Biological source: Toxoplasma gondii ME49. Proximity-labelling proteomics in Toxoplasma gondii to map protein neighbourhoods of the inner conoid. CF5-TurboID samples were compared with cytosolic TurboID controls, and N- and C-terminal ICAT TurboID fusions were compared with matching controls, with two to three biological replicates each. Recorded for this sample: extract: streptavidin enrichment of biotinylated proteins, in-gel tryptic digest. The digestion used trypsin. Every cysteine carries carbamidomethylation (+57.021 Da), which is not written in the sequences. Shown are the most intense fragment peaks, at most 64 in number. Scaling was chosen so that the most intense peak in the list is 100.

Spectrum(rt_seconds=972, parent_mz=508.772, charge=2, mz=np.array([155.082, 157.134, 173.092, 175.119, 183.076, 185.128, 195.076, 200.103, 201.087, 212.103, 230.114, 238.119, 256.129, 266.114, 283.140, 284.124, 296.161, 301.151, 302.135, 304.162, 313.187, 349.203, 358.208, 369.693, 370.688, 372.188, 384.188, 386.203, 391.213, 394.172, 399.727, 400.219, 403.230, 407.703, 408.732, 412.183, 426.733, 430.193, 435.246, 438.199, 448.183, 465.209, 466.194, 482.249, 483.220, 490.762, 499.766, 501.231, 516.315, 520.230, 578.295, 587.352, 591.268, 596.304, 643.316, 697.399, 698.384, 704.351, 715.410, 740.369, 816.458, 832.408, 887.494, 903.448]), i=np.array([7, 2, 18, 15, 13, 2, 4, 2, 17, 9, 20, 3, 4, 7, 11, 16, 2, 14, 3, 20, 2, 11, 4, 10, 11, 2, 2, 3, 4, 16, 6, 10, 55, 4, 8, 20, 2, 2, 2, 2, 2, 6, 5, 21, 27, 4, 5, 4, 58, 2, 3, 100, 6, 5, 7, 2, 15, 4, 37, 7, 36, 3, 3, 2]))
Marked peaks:
- y1, 175.12
- y2, 304.16
- y3, 403.23
- y4, 516.32
- y5, 587.35
- y6, 715.41
- y6++, 358.21
- y7, 816.46
- y7++, 408.73
- y8, 887.49
- b2, 201.09
- b3, 302.14
- b4, 430.19
- b5, 501.23
- y3-NH3, 386.20
- y6-H2O, 697.40
- y6-NH3, 698.38
- y6-H2O++, 349.20
- y7-H2O++, 399.73
- y7-NH3++, 400.22
- y8-H2O++, 435.25
- b2-H2O, 183.08
- b3-H2O, 284.12
- b4-H2O, 412.18
- b5-H2O, 483.22
- b6-H2O, 596.30
- a2, 173.09
- prec-H2O++, 499.77
- internal AI-CO, 157.13
- internal AI, 185.13
- internal QA, 200.10
- internal TQ-H2O, 212.10
- internal TQ, 230.11
- internal ATQ-H2O, 283.14
- internal ATQ, 301.15
- internal QAI, 313.19
- internal ATQA, 372.19
Peptide matches: {"EATQAIVER": "99%"}
Formula: C42H73N13O16
Protein: Acetyl-CoA carboxylase ACC1 (ACC1, S8FE00)
Location: 2570-2578
Taxon: Toxoplasma gondii
Neutral mass: 1015.529 Da
Stretches of unproven order: none